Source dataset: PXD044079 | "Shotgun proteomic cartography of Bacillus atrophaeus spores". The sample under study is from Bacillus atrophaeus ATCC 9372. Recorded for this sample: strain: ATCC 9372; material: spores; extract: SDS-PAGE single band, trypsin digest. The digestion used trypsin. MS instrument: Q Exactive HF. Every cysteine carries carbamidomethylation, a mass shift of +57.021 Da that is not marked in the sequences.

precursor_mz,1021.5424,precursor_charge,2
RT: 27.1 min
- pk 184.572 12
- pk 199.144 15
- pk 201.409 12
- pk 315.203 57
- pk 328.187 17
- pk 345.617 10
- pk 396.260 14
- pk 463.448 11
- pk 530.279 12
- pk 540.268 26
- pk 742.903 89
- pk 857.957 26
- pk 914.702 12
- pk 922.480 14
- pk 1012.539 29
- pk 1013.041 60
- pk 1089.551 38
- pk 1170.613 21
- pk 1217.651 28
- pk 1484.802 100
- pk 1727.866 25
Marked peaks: y3 (315.203); y12 (1089.551); y13 (1217.651); y16 (1484.802); y16 2+ (742.903); y18 2+ (857.957); y19 2+ (922.480); b2 (199.144); b3 (328.187); b18 (1727.866); b5-H2O (540.268); prec-H2O 2+ (1012.539); prec-NH3 2+ (1013.041); internal PGIK (396.260)
Candidates:
  VVETEPGIKGDTASGGTKPAK, 0.90
Modified residues: none; Elemental formula: C87H148N24O32; Calculated monoisotopic mass: 2041.0691 Da; Bond coverage: 6 of 20; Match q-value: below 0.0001; Protein match: Elongation factor P (efp, A0ABM5LYV7); Organism: Bacillus atrophaeus; Residues whose order the peaks leave open: T4-E5, P6-I8, G10-K18, P19-K21